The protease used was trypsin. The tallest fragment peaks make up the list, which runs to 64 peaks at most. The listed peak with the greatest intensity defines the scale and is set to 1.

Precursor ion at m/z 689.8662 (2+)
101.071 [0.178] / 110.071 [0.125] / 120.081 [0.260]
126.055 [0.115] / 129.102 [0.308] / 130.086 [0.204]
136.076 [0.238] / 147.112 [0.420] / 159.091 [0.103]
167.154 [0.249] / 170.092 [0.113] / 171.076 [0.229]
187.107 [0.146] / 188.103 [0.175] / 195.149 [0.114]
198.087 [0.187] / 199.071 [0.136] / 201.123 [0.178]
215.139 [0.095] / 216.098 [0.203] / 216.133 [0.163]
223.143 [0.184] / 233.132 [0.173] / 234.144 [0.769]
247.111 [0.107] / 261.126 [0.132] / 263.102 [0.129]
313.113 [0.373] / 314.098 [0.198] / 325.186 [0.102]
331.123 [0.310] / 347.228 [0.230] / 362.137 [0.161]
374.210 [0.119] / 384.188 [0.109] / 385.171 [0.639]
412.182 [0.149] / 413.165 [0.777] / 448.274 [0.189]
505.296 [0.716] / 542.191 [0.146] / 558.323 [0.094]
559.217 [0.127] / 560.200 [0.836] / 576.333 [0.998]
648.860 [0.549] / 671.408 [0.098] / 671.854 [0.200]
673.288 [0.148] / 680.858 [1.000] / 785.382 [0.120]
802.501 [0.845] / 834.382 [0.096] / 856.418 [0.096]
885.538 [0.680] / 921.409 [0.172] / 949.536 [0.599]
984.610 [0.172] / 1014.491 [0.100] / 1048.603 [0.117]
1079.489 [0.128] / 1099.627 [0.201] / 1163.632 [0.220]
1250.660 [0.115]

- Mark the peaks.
  680.858 is precursor-18^2+, 576.333 is y6, 802.501 is y8, 560.200 is b5-17, 413.165 is b4-17, 234.144 is y2, 505.296 is y5, 885.538 is y9-64, 949.536 is y9, 147.112 is y1, 313.113 is b3-18, 331.123 is b3, 129.102 is y1-18, 347.228 is y3, 1163.632 is y11, 130.086 is y1-17, 216.098 is b2, 1099.627 is y11-64, 314.098 is b3-17, 448.274 is y4, 198.087 is b2-18, 101.071 is a1, 201.123 is int(LS), 188.103 is a2, 233.132 is int(M[+15.9949]I-28), 984.610 is y10-64, 216.133 is y2-18, 362.137 is int(DVM[+15.9949]), 412.182 is b4-18, 673.288 is b6-17, 199.071 is b2-17, 261.126 is int(M[+15.9949]I), 559.217 is b5-18, 785.382 is b7-18, 374.210 is int(M[+15.9949]IL), 1048.603 is y10, 1250.660 is y12, 247.111 is int(VM[+15.9949]), 1014.491 is b10-18, 671.408 is y7-18, 856.418 is b8-18, 215.139 is int(TL), 558.323 is y6-18

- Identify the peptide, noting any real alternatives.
  1. QSDVM[+15.9949]ILAGTLSK 99%

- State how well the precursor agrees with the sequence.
  The calculated m/z comes out at 689.8660, for an error of +0.3 ppm.

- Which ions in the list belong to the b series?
  b2 and b3.

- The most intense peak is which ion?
  The signal at m/z 680.858 is annotated precursor-18^2+: the whole peptide after loss of water.